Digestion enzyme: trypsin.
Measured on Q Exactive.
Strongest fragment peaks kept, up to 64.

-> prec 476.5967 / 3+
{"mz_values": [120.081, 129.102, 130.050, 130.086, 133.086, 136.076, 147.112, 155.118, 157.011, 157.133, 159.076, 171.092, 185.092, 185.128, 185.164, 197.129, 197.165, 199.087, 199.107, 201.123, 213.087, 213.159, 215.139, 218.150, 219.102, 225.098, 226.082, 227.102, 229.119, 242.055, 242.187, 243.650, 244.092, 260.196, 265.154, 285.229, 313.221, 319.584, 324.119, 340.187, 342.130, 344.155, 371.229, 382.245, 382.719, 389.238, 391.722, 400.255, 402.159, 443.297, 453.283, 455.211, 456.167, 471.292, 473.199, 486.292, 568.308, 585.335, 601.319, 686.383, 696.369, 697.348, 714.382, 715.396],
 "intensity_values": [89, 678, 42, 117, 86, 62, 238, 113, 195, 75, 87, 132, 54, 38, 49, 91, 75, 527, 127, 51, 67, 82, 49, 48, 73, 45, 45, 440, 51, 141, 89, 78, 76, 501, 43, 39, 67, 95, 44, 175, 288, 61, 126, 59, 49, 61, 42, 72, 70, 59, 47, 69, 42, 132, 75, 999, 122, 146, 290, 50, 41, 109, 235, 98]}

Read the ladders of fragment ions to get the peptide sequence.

The precursor is at m/z 476.5967, its charge is 3+, and its neutral mass is 1426.768 Da.

y ladder, read from the C-terminal end, beginning with water plus a proton (19.018):
y1 147.112: +128.094 = K
y2 260.196: +113.084 = L/I
y3 389.238: +129.042 = E
y4 486.292: +97.054 = P
y5 601.319: +115.027 = D
The gap from the last y ion to the whole peptide (MH+) is 826.46, which corresponds to an unassigned stretch

b ladder (N-terminus first), start = proton (1.007):
b2 242.187: +241.180 = possibly K + L/I
b3 313.221: +71.034 = A
b4 400.255: +87.034 = S
b5 471.292: +71.037 = A
b6 585.335: +114.043 = N
b7 714.382: +129.047 = E

From b 714.382, y 601.319 and the neutral mass: 113.08 = L/I

Partial sequence: (241.180 Da)ASANELDPELK. Mass does not tell L from I, so L stands for either.

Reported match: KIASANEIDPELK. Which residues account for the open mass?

241.180 = KI (calculated 241.179)
The whole peptide comes to 1426.767 Da, against 1426.768 measured.

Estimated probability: 99%
What each peak is: 129.102 y1-H2O, 130.086 y1-NH3, 147.112 y1, 157.133 IA-CO internal, 159.076 AS internal, 185.092 DP-CO internal, 185.128 IA internal, 199.107 PE-CO internal, 201.123 ID-CO internal, 213.087 DP internal, 226.082 NE-H2O internal, 227.102 PE internal, 229.119 ID internal, 242.187 b2, 243.650 y4(2+), 244.092 NE internal, 260.196 y2, 285.229 a3, 313.221 b3, 324.119 DPE-H2O internal, 340.187 PEL internal, 342.130 DPE internal, 344.155 ASAN internal, 371.229 y3-H2O, 382.245 b4-H2O, 389.238 y3, 400.255 b4, 402.159 SANE internal, 443.297 a5, 453.283 b5-H2O, 455.211 EIDP internal, 471.292 b5, 486.292 y4, 568.308 b6-NH3, 585.335 b6, 601.319 y5, 686.383 a7, 696.369 b7-H2O, 697.348 b7-NH3, 714.382 b7